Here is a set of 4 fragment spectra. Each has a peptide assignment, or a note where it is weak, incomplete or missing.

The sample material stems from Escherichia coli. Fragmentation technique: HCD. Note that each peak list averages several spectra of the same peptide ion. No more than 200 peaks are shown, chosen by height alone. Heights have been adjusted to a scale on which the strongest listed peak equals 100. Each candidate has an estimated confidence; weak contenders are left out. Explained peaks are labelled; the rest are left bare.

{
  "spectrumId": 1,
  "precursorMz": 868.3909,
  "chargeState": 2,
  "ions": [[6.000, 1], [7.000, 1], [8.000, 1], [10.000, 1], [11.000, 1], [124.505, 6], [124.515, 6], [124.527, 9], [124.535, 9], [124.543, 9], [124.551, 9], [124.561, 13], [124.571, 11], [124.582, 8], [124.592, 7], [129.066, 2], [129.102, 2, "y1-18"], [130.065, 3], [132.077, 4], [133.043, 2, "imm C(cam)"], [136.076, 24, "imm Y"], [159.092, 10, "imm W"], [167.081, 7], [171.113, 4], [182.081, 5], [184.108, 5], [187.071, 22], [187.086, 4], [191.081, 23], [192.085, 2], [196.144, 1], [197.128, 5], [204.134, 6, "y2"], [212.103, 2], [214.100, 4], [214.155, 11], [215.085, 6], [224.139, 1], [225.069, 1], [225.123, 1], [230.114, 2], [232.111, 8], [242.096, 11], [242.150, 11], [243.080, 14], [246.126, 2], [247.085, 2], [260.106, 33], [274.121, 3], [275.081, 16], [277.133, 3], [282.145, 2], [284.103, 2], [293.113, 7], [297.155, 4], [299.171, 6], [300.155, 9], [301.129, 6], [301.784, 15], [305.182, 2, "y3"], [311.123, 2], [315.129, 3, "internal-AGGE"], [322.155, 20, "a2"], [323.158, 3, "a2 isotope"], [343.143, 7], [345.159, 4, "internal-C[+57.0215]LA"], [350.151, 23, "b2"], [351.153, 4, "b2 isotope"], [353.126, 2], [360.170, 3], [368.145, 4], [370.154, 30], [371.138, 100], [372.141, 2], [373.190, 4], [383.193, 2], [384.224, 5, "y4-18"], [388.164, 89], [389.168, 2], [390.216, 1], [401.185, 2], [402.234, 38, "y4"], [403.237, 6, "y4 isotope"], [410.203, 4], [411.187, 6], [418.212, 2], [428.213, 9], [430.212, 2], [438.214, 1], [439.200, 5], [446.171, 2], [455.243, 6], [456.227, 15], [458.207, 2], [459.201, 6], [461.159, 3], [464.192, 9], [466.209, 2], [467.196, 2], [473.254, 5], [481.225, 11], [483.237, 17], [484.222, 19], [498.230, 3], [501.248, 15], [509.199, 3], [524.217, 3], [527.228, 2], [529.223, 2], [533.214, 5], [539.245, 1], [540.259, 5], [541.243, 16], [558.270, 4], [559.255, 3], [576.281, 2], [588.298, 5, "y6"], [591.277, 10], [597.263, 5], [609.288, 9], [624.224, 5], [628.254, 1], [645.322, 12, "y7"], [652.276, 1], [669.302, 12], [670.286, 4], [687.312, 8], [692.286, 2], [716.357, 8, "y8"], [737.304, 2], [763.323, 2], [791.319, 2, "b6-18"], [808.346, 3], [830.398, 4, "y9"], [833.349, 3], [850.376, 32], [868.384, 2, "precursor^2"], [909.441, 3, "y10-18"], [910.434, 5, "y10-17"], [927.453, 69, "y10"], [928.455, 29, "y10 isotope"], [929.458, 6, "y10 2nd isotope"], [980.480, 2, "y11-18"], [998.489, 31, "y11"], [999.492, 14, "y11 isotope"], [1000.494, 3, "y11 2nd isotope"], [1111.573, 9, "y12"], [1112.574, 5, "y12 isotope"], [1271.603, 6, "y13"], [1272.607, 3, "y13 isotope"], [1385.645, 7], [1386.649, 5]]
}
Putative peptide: YWN[+0.9840]C[+57.0215]LAPNAGGEPTGK (prob. 0.99)
Modifications: deamidation on N3 and carbamidomethylation on C4; Explained intensity: 29%

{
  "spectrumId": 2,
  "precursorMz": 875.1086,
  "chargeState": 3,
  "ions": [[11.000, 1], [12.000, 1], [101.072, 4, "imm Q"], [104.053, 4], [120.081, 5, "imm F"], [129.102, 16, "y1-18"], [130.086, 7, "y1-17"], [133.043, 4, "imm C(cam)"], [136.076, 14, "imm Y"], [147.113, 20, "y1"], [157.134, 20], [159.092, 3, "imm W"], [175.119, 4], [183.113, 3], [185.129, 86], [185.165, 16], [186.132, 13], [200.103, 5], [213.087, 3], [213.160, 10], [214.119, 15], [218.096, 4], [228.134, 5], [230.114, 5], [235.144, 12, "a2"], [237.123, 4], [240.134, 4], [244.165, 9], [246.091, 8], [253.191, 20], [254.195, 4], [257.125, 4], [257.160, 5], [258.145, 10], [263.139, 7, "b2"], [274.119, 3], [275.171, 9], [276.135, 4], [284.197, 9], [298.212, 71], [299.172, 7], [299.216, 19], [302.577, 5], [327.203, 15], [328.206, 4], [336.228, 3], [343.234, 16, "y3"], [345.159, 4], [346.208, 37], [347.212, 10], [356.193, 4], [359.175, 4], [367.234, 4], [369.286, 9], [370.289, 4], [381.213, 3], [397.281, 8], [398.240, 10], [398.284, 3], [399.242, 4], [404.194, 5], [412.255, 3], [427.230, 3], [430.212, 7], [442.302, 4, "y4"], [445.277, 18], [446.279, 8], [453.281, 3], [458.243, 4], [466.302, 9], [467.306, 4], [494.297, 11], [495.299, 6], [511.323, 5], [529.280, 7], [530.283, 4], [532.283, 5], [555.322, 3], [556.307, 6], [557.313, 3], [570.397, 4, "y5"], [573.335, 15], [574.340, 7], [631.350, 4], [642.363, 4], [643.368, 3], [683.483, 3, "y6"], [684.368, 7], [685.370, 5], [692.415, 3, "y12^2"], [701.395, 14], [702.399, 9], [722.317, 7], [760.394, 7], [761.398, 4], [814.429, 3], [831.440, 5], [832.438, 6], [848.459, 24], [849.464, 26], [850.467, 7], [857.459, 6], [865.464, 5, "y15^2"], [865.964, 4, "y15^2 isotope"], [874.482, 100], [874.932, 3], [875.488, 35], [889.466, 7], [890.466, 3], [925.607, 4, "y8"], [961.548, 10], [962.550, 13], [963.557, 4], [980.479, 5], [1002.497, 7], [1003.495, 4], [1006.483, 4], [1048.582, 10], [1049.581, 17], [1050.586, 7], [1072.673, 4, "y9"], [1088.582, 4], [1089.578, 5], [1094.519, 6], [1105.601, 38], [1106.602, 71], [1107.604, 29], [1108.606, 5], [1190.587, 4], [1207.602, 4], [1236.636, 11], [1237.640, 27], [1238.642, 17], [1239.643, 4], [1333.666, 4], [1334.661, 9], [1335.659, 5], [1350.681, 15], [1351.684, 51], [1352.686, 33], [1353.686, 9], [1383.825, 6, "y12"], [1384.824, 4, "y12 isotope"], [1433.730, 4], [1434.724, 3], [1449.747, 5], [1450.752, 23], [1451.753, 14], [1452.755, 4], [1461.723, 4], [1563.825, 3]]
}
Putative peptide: VYTQSWEGEC[+57.0215]PDVFELIKVPVK (prob. 0.90)
Modifications: carbamidomethylation on C10; Explained intensity: 10%

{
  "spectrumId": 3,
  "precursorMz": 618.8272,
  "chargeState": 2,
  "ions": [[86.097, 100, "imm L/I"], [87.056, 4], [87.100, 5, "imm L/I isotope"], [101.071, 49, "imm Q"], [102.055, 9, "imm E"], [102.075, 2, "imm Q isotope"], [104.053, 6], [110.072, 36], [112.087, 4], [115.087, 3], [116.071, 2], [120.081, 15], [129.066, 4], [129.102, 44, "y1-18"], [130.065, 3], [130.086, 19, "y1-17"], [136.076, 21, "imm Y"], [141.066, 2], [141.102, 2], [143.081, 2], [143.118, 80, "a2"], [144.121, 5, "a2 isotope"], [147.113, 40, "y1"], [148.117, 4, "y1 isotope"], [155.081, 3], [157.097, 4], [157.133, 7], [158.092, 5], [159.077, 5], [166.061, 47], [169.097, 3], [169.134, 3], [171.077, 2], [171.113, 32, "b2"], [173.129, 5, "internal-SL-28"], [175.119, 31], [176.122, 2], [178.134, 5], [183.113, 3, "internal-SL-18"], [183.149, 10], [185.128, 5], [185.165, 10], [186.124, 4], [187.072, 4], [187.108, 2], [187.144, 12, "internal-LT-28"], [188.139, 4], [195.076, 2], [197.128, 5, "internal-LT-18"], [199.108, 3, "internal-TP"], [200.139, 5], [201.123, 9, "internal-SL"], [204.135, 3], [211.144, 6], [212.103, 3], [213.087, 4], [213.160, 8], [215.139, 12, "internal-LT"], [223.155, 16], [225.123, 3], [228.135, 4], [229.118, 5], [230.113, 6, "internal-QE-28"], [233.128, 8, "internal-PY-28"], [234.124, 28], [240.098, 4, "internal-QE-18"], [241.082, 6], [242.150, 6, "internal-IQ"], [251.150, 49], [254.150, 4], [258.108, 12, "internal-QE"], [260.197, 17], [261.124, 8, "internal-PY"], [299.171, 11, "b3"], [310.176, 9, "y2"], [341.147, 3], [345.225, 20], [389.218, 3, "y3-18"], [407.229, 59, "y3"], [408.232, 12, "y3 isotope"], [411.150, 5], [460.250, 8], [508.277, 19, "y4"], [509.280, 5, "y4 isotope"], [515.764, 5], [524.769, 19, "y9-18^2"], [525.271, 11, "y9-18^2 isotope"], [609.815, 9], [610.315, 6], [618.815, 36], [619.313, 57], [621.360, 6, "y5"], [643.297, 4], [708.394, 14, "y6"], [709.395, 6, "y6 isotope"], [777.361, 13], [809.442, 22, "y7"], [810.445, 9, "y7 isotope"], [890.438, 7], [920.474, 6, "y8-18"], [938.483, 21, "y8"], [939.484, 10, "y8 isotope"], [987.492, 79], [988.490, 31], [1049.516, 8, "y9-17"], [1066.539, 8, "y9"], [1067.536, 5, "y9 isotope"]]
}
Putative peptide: GIQETSLTPYK (prob. 0.50) / GLQETSLTPYK (prob. 0.50)

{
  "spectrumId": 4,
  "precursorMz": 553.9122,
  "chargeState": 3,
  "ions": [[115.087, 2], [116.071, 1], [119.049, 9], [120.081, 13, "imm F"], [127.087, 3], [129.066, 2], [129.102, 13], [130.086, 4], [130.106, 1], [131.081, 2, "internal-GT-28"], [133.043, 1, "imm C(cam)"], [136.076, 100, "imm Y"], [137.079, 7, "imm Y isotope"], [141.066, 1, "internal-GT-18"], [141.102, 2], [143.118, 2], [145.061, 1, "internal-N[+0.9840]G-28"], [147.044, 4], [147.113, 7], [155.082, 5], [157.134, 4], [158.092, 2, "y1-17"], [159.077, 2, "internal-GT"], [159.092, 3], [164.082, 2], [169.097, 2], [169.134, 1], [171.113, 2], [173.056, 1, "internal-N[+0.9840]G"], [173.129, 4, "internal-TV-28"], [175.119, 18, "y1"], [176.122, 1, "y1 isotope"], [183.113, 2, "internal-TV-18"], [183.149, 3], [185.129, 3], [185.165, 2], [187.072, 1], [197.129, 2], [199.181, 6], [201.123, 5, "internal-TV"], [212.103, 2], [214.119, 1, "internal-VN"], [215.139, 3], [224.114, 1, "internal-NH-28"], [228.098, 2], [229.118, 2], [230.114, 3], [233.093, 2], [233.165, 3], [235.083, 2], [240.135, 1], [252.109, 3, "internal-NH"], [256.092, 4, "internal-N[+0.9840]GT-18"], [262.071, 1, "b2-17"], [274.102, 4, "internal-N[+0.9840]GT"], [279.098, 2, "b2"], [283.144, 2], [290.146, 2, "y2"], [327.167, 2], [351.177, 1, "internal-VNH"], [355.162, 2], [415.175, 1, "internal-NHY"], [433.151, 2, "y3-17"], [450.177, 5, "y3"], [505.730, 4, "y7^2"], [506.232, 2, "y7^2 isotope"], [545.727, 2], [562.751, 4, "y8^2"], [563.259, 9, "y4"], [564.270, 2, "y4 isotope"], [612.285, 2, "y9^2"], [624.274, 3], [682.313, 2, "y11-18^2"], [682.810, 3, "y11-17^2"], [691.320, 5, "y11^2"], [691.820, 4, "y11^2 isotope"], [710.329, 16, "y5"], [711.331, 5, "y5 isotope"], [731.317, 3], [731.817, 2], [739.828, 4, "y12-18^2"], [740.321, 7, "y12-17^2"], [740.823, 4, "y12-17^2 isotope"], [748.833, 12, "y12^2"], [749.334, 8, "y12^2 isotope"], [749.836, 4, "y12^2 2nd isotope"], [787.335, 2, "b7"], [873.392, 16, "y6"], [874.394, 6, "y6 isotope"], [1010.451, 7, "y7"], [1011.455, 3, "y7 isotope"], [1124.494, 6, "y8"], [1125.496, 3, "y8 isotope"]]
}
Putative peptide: YN[+0.9840]GTVNHYFLC[+57.0215]DR (prob. 0.99)
Modifications: deamidation on N2 and carbamidomethylation on C11; Explained intensity: 74%